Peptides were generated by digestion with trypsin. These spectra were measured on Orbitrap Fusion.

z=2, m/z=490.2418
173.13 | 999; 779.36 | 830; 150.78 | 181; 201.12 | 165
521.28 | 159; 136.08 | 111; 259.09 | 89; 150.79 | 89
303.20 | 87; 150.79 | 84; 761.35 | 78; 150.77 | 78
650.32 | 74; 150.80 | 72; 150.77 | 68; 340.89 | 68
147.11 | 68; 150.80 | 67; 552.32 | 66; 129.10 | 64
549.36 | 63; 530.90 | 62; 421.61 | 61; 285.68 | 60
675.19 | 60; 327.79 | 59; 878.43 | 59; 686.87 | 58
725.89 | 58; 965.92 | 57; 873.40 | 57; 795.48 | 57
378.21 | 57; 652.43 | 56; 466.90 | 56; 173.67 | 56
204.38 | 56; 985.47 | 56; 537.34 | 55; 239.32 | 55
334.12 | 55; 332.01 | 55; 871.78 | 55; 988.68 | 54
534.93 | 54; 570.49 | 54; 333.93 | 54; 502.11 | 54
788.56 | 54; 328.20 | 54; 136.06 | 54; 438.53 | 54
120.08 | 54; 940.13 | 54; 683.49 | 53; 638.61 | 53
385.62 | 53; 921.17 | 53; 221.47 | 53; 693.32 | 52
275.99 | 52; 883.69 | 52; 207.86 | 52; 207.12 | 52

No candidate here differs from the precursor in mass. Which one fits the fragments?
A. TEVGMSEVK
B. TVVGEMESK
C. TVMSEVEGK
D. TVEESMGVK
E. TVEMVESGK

Answer D: TVEESMGVK.

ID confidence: near certain
Explained peaks: [(129.10, "y1-H2O"), (147.11, "y1"), (173.13, "a2"), (201.12, "b2"), (259.09, "internal EE"), (303.20, "y3"), (521.28, "y5"), (650.32, "y6"), (761.35, "y7-H2O"), (779.36, "y7"), (878.43, "y8")]